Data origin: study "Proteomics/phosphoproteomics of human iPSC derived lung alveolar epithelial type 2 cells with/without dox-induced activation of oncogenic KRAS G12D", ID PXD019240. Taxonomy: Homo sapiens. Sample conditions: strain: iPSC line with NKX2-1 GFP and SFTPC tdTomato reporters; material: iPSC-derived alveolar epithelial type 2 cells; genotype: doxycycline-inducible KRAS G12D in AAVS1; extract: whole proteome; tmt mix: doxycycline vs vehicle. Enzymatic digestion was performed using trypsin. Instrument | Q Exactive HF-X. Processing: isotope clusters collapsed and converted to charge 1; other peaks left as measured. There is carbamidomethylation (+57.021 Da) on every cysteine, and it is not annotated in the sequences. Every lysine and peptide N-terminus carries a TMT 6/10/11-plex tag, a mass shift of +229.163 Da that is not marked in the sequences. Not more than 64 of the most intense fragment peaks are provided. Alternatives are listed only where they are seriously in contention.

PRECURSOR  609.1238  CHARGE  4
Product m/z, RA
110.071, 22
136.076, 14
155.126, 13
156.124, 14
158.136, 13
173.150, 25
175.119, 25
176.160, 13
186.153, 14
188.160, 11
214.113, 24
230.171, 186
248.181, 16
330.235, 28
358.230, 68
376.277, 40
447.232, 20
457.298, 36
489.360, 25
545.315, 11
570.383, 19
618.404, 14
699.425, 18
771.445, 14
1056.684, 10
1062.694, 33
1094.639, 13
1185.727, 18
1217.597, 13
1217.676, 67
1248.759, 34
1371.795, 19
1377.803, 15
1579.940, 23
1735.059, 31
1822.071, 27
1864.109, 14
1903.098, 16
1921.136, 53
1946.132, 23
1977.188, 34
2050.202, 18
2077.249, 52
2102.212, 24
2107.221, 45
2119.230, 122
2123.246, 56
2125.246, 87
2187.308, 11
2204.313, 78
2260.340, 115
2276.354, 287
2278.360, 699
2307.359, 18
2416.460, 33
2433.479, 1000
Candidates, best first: {"QVLEKEGESKELK": "90%"}
Elemental formula: C97[13C]16H193N21[15N]4O32
Calculated mass: 2432.4662 Da
Error: -0.0 ppm
Intensity explained: 44%
Backbone bonds with an ion: 10 of 12
Species: Homo sapiens
Observed mass: 2432.466 Da
Order not fixed by the main ion series: G7-E8, S9-K10
Annotated peaks:
| m/z | ion |
|---|---|
| 230.171 | whole tag |
| 330.235 | a1 |
| 358.230 | b1 |
| 376.277 | y1 |
| 457.298 | b2 |
| 489.360 | y2 |
| 570.383 | b3 |
| 618.404 | y3 |
| 699.425 | b4 |
| 1056.684 | b5 |
| 1062.694 | y5 |
| 1185.727 | b6 |
| 1248.759 | y7 |
| 1371.795 | b8 |
| 1377.803 | y8 |
| 1735.059 | y9 |
| 1864.109 | y10 |
| 1977.188 | y11 |
| 2433.479 | precursor |